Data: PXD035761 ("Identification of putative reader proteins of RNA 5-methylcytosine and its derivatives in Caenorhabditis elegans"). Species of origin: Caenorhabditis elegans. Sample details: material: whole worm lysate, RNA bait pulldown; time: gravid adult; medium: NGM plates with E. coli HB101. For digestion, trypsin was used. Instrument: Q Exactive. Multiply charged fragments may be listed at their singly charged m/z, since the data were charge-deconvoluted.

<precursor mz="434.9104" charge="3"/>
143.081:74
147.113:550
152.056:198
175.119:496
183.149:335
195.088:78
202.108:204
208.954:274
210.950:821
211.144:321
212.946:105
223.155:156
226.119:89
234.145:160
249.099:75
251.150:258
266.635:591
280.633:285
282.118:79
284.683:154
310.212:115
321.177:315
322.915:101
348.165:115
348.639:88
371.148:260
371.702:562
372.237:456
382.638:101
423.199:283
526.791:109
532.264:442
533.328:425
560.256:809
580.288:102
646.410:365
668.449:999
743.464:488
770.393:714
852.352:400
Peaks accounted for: y1 (147.113); y2 (234.145); y3 (321.177); y5 (533.328); y6 (646.410); y7 (743.464); y7^2 (372.237); y10^2 (526.791); b2 (251.150); b4 (423.199); b5 (560.256); b5^2 (280.633); b7 (770.393); b3-H2O (348.165); a2 (223.155); a5 (532.264); int. PL-CO (183.149); int. GH (195.088); int. PL (211.144); int. PLV (310.212)
Match: HLDGHPLVLSSK
Estimated confidence: 99%
Formula: C58H95N17O17
Error: +0.1 ppm
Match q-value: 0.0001